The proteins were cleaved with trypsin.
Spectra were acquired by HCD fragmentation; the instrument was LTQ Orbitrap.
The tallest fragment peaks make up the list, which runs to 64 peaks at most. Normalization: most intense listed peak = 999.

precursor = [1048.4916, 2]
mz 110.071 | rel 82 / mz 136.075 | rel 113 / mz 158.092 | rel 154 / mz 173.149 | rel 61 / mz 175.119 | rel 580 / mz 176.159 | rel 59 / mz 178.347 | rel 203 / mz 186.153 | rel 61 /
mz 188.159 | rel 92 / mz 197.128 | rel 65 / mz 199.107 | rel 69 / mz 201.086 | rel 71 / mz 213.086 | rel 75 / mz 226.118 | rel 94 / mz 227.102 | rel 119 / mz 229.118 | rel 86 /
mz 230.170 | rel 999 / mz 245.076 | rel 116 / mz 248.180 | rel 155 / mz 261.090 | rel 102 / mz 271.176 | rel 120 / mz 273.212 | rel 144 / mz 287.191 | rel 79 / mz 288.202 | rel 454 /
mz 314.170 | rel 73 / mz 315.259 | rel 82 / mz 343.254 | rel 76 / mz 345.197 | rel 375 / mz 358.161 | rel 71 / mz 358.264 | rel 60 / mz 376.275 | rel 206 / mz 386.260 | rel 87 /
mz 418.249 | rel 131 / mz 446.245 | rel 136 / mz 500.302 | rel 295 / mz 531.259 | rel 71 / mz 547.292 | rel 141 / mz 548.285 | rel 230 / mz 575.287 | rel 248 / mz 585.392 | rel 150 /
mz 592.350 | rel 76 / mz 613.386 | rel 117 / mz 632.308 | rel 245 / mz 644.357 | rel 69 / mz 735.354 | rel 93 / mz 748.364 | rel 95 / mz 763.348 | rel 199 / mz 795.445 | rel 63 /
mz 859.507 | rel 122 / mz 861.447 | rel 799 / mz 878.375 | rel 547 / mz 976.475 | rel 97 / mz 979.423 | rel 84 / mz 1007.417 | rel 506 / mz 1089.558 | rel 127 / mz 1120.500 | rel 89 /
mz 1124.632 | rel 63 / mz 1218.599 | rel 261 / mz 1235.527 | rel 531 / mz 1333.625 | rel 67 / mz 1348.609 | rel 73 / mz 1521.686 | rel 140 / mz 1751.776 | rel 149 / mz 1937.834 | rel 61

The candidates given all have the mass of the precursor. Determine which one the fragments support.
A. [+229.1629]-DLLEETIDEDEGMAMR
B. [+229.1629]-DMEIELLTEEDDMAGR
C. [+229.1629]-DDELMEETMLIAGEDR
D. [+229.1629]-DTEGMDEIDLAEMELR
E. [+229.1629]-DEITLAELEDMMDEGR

Answer D: [+229.1629]-DTEGMDEIDLAEMELR. Per candidate, the matched b and y ions number 3 for A, 3 for B, 4 for C, 21 for D and 3 for E.

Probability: 99%
Fragment annotation: [(230.170, "intact tag"), (861.447, "y7"), (175.119, "y1"), (878.375, "b6"), (1235.527, "b9"), (1007.417, "b7"), (288.202, "y2"), (345.197, "b1"), (1218.599, "y10"), (575.287, "b3"), (632.308, "b4"), (548.285, "y4"), (763.348, "b5"), (158.092, "y1-NH3"), (1751.776, "y15"), (547.292, "a3"), (1521.686, "y13"), (446.245, "b2"), (418.249, "a2"), (1089.558, "y9"), (271.176, "y2-NH3"), (245.076, "internal-DE"), (261.090, "internal-EM"), (976.475, "y8"), (748.364, "y6"), (735.354, "a5"), (1120.500, "b8"), (229.118, "internal-ID"), (979.423, "a7"), (1348.609, "b10"), (314.170, "internal-LAE"), (358.161, "internal-DEI"), (201.086, "internal-AE"), (531.259, "y4-NH3"), (1333.625, "y11")]